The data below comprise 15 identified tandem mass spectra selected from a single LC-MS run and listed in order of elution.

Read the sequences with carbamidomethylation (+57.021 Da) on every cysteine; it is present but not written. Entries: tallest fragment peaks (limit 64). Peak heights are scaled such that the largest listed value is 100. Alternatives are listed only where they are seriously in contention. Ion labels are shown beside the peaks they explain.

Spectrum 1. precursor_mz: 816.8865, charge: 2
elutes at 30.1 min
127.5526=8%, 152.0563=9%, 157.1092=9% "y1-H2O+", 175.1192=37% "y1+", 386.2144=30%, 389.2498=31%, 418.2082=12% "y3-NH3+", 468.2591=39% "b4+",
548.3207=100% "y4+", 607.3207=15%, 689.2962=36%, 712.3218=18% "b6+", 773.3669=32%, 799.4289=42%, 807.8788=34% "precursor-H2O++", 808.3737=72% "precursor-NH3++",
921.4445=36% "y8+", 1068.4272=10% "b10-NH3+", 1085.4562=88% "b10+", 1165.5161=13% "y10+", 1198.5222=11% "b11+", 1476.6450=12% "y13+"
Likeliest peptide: RPVDEDSGNDLPYR [90%]
Modifications: none | Formula: C68H105N21O26 | Monoisotopic mass: 1631.7540 Da | Source protein: Heme transporter BhuA (BruAb1_1345, Q57CF7) | Protein positions: 515-528 | Residues whose order the peaks leave open: P2-D4, E5-D6, S7-D10, P12-Y13

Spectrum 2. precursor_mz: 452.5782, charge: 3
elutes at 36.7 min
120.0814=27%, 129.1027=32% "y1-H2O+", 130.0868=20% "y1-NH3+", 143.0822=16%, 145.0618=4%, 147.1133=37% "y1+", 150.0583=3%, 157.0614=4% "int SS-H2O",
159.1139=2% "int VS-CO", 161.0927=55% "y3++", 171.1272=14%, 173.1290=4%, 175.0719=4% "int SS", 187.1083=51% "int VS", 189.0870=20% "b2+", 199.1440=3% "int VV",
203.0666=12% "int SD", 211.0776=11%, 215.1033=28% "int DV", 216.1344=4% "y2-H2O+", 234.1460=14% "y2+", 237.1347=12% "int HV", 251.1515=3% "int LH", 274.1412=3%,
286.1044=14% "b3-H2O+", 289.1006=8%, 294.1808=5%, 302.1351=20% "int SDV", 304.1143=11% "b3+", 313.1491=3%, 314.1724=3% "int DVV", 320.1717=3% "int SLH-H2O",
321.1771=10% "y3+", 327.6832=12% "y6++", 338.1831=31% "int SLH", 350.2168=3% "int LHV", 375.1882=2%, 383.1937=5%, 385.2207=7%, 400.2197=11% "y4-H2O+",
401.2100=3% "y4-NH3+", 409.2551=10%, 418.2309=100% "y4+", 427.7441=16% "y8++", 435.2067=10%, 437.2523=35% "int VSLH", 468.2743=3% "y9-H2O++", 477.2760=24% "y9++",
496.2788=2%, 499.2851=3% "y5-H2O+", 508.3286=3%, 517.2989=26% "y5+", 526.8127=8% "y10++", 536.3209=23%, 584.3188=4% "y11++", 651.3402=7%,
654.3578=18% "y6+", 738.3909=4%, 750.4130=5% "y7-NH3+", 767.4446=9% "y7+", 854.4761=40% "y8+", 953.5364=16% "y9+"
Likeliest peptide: TSDVVSLHVPSSK [99%]
Modifications: none | Formula: C58H98N16O21 | Monoisotopic mass: 1354.7092 Da | Source protein: D-3-phosphoglycerate dehydrogenase (serA-2, Q577L4) | Protein positions: 204-216 | Residues whose order the peaks leave open: T1-S2

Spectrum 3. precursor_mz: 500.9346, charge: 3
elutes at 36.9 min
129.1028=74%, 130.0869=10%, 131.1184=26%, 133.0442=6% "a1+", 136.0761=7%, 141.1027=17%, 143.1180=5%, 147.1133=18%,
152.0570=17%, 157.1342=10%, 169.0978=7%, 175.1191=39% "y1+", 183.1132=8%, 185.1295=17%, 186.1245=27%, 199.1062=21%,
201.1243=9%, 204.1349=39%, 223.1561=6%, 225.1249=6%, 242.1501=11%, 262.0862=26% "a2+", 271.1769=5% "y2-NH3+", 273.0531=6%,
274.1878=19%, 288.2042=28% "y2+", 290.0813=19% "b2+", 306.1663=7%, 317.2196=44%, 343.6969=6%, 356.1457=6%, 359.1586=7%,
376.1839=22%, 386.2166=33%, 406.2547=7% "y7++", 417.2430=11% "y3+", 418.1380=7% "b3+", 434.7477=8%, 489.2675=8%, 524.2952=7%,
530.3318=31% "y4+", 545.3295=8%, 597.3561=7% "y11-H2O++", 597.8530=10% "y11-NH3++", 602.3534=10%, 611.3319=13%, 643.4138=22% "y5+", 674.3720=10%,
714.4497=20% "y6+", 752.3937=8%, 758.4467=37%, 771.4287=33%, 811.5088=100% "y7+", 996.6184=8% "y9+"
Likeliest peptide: CEQSGKPALIEIR [99%]
Modifications: only the fixed ones | Formula: C63H109N19O21S | Monoisotopic mass: 1499.7766 Da | Source protein: Hypothetical acetolactate synthase, large subunit (BruAb2_0288, Q579G2) | Protein positions: 525-537 | Residues whose order the peaks leave open: C1-E2, G5-K6

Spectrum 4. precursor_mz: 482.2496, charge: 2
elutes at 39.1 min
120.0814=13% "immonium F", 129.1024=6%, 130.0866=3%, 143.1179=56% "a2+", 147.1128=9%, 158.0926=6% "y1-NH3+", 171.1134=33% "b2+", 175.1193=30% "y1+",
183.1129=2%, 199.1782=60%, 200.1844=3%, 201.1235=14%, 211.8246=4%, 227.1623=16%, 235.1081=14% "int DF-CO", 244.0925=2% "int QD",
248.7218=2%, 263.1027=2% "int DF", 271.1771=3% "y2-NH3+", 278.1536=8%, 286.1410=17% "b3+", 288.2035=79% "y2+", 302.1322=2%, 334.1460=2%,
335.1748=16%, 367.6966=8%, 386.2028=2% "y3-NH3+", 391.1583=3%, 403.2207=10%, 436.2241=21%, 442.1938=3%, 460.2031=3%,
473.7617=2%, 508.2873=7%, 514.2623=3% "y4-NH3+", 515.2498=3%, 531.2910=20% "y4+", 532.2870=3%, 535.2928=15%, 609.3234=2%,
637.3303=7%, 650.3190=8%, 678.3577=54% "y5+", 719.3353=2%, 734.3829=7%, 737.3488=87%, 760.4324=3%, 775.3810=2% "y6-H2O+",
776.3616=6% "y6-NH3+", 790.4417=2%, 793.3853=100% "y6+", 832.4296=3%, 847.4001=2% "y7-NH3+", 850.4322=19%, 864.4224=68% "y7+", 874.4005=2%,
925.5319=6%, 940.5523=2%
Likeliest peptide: VADFQDLR [99%]
Modifications: none | Formula: C42H66N12O14 | Monoisotopic mass: 962.4821 Da | Source protein: Protein-L-isoaspartate O-methyltransferase (BruAb1_0953, Q57DG9) | Protein positions: 2-9 | Residues whose order the peaks leave open: Q5-D6

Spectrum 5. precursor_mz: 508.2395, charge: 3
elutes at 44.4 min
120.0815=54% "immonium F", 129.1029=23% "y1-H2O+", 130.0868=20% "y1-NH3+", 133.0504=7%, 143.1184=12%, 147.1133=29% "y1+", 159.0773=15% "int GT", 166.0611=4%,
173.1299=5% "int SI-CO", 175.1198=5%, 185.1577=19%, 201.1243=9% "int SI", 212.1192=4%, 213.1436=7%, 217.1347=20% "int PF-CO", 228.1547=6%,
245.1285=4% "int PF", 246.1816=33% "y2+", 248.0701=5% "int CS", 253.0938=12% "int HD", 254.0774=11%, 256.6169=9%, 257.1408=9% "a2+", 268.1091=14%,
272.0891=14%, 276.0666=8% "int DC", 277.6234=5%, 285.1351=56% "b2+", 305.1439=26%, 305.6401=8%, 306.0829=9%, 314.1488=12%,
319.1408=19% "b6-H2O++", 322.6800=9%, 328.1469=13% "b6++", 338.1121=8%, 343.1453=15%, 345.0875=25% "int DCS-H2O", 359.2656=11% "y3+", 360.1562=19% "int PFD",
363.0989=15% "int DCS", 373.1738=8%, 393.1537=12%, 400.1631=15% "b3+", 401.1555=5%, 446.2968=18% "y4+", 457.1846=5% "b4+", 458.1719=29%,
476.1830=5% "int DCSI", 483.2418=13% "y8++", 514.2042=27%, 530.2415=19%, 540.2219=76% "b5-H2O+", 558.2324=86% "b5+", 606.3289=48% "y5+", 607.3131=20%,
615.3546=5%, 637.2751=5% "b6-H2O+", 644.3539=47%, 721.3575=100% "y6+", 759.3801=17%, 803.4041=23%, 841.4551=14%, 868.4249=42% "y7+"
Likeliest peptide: FHDGTPFDCSIVK [99%]
Modifications: only the fixed ones | Formula: C68H99N17O21S | Monoisotopic mass: 1521.6922 Da | Source protein: ABC transporter, periplasmic substrate-binding protein (BruAb2_0952, Q576V0) | Protein positions: 96-108 | Residues whose order the peaks leave open: F1-H2

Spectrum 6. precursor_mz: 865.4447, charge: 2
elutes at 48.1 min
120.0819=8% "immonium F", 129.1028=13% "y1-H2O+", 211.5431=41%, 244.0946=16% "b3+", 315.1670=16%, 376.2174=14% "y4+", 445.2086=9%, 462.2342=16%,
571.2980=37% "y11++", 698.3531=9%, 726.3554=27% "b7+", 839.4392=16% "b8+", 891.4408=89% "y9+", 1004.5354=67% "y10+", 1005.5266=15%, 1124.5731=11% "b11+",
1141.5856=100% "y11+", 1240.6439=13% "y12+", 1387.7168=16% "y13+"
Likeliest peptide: GEGVFVHIGEVTEGTAK [99%]
Modifications: none | Formula: C76H120N20O26 | Monoisotopic mass: 1728.8683 Da | Source protein: Alanine--tRNA ligase (alaS, Q57CU0) | Protein positions: 527-543 | Residues whose order the peaks leave open: G1-G3, G9-V11, T12-E13, G14-K17

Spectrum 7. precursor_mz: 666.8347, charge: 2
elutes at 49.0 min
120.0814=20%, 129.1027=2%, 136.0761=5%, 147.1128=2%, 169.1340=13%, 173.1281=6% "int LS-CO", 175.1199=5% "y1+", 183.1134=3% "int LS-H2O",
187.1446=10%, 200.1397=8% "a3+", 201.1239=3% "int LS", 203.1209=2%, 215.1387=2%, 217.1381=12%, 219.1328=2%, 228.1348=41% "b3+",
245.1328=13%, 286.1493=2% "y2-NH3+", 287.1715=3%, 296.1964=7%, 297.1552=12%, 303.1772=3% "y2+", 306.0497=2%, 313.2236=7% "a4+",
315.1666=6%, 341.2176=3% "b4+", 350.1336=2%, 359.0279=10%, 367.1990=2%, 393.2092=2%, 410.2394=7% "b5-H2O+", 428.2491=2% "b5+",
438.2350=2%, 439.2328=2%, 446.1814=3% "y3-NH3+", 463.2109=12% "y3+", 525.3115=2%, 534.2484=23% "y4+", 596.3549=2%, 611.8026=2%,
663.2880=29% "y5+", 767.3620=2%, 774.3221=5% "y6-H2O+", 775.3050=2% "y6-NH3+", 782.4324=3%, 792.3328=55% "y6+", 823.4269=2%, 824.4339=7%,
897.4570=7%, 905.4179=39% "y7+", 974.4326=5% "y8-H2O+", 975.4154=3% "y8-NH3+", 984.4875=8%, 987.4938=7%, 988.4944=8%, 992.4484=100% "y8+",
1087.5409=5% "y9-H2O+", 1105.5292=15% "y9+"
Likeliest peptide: GGLLSLEEACQR [99%]
Modifications: only the fixed ones | Formula: C54H93N17O20S | Monoisotopic mass: 1331.6503 Da | Source protein: DUF1153 domain-containing protein (BruAb1_1580, Q57BS9) | Protein positions: 47-58 | Residues whose order the peaks leave open: G1-L3
Likely interfering peptide: SDFSDWAGHIAK [z=2] - 147.1128 y1+, 350.1336 b3+, 525.3115 y5+, 596.3549 y6+, 782.4324 y7+, 897.4570 y8+, 984.4875 y9+

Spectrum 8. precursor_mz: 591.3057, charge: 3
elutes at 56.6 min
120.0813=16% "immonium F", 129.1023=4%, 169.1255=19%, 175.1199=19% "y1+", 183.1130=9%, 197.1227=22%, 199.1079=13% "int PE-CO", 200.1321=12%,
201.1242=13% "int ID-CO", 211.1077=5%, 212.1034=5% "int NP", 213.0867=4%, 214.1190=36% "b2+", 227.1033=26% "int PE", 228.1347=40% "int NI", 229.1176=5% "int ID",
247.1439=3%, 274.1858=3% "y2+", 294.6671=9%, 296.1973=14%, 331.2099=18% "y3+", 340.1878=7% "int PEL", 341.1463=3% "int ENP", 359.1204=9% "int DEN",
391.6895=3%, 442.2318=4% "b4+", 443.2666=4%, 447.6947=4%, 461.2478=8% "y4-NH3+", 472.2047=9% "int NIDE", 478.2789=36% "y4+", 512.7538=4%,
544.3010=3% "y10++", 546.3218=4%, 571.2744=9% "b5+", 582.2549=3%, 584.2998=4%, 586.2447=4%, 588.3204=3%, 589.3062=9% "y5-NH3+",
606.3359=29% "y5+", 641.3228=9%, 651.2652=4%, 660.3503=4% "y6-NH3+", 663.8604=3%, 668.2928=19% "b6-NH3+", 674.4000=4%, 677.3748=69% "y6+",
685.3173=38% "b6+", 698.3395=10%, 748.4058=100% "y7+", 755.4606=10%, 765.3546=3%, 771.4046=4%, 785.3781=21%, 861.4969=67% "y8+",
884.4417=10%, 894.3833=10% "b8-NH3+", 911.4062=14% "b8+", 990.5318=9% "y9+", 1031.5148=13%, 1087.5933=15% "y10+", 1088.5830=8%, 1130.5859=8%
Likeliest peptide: VNIDENPELAAQFGVR [99%]
Modifications: none | Formula: C77H122N22O26 | Monoisotopic mass: 1770.8901 Da | Source protein: Thioredoxin (trx-1, Q57AF5) | Protein positions: 57-72 | Residues whose order the peaks leave open: V1-N2, I3-D4

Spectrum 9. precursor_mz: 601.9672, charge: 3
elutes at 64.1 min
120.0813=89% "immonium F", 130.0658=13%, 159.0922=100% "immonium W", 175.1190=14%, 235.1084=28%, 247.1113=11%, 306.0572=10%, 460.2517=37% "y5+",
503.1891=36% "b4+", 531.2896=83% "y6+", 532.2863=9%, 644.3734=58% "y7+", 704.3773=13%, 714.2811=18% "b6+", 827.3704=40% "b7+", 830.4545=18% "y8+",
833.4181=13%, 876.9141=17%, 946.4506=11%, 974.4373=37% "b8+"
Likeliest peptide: DYHSPNLFWLAGAQGK [90%]
Modifications: none | Formula: C84H118N22O23 | Monoisotopic mass: 1802.8740 Da | Source protein: tRNA threonylcarbamoyladenosine biosynthesis protein TsaE (BruAb1_2075, Q57AG0) | Protein positions: 365-380 | Residues whose order the peaks leave open: D1-S4, P5-N6, G12-K16

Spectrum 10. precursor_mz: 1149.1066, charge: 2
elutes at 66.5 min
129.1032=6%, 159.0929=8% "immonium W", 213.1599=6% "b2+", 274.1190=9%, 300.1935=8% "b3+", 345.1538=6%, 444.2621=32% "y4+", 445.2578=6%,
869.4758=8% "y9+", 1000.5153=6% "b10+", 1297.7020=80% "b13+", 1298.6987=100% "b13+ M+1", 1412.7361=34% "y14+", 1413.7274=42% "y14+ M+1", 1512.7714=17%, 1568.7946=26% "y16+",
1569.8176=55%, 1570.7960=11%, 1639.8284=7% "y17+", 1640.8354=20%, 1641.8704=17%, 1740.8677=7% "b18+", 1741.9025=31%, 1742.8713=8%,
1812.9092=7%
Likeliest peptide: IVSWATAGVDPSIMGTGPIPATR [90%]
Modifications: none | Formula: C102H165N27O31S | Monoisotopic mass: 2296.1886 Da | Source protein: Beta-ketothiolase (phbA-1, Q57BB0) | Protein positions: 277-299 | Residues whose order the peaks leave open: I1-V2, W4-T6, G8-V9, P11-I13, G15-P18, P20-R23

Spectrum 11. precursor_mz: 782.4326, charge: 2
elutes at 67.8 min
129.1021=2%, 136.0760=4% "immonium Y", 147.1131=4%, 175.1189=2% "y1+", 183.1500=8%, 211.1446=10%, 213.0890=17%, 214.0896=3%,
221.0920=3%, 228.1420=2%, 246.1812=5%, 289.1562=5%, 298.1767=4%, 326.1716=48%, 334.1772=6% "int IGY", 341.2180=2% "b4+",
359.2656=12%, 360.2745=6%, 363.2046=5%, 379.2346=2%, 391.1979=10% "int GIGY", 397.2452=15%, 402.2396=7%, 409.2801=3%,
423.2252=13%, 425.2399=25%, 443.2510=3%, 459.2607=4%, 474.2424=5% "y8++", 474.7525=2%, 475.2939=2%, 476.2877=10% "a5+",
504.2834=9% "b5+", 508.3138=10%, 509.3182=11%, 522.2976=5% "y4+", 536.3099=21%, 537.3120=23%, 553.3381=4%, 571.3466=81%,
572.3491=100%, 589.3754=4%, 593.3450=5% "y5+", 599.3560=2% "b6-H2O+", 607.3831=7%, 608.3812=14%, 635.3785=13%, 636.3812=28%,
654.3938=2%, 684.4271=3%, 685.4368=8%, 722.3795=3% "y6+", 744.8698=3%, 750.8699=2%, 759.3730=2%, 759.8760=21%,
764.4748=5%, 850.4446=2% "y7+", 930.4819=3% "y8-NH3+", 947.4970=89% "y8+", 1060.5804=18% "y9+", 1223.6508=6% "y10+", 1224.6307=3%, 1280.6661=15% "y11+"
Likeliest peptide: LGIGYLPQEASIFR [99%]
Modifications: none | Formula: C73H114N18O20 | Monoisotopic mass: 1562.8457 Da | Source protein: Lipopolysaccharide export system ATP-binding protein LptB (BruAb1_0153, Q57FL9) | Protein positions: 115-128 | Residues whose order the peaks leave open: L1-I3, S11-F13

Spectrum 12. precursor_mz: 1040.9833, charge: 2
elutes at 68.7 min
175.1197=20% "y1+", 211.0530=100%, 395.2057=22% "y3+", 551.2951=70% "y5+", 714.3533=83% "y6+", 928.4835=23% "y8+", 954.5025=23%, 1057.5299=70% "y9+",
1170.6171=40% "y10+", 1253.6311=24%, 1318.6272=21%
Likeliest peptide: AVDDSFEM[Oxidation]IETLYGVGYR [90%]
Modifications: oxidation on M8 | Formula: C92H137N21O32S | Monoisotopic mass: 2079.9459 Da | Source protein: Flagellar transcriptional regulator FtcR (bvrR, Q57AG9) | Protein positions: 218-235 | Residues whose order the peaks leave open: A1-M8, T11-L12, G14-V15, G16-Y17

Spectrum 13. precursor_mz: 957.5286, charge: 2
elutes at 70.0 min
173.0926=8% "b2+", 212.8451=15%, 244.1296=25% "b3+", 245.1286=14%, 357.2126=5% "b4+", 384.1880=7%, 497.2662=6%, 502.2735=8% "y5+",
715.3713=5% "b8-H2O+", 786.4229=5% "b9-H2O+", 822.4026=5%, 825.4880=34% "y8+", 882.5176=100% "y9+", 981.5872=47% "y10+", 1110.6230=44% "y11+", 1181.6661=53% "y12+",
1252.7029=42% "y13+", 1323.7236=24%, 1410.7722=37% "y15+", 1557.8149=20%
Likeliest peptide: TAALFSAAAEVGPIIAGAQR [99%]
Modifications: none | Formula: C85H140N24O26 | Monoisotopic mass: 1913.0371 Da | Source protein: Octaprenyl diphosphate synthase (BruAb1_0424, Q57EW4) | Protein positions: 185-204 | Residues whose order the peaks leave open: T1-A2, S6-A7, P13-I15, A16-R20

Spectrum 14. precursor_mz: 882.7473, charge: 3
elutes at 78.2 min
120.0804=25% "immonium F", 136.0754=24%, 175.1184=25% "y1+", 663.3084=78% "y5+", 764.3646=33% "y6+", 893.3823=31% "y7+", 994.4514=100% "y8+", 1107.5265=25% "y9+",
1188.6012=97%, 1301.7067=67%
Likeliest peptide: VMGFCTPQQLETFLTETPDFER [90%]
Modifications: only the fixed ones | Formula: C117H176N28O38S2 | Monoisotopic mass: 2645.2142 Da | Source protein: ADP/GDP-polyphosphate phosphotransferase (BruAb1_0323, Q57F61) | Protein positions: 168-189 | Residues whose order the peaks leave open: V1-F13, P18-E21

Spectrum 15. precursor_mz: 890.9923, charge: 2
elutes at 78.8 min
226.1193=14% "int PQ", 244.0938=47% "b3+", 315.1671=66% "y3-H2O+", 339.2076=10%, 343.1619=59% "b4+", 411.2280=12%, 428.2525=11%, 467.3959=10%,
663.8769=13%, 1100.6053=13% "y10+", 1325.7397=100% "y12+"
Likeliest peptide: AGDVIPQIVDVVLEEGK [90%]
Modifications: none | Formula: C79H133N19O27 | Monoisotopic mass: 1779.9618 Da | Source protein: DNA ligase (ligA, Q57C89) | Protein positions: 402-418 | Residues whose order the peaks leave open: A1-D3, P6-Q7, I8-K17

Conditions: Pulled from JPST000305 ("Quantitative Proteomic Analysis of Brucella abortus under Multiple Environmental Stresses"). Organism(s): Brucella abortus. Sample conditions: strain: 104-M; material: cells. Proteolytic enzyme: trypsin. The mass spectrometer was Q Exactive.